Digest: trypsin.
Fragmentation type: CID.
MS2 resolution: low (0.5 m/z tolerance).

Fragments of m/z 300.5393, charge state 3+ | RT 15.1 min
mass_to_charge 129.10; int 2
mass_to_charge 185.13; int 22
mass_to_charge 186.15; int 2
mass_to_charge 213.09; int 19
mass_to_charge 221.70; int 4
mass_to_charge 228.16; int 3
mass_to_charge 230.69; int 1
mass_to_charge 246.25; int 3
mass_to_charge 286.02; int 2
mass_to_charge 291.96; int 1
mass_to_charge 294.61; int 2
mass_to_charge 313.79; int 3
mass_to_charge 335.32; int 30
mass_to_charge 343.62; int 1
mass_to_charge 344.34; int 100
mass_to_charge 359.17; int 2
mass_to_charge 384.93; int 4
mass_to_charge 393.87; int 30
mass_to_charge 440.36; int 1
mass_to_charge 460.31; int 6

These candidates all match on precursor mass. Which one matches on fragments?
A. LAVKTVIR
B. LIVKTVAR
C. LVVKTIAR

The answer is C. Count of matched b and y ions: 2 for A, 3 for B and 9 for C.

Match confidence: 99%
Peak identities:
| m/z | ion |
|---|---|
| 344.34 | y6(2+) |
| 393.87 | y7(2+) |
| 335.32 | y6-18(2+) |
| 185.13 | a2 |
| 213.09 | b2 |
| 460.31 | y4 |
| 384.93 | y7-18(2+) |
| 221.70 | y4-18(2+) |
| 228.16 | y2-18 |
| 246.25 | y2 |
| 440.36 | b4 |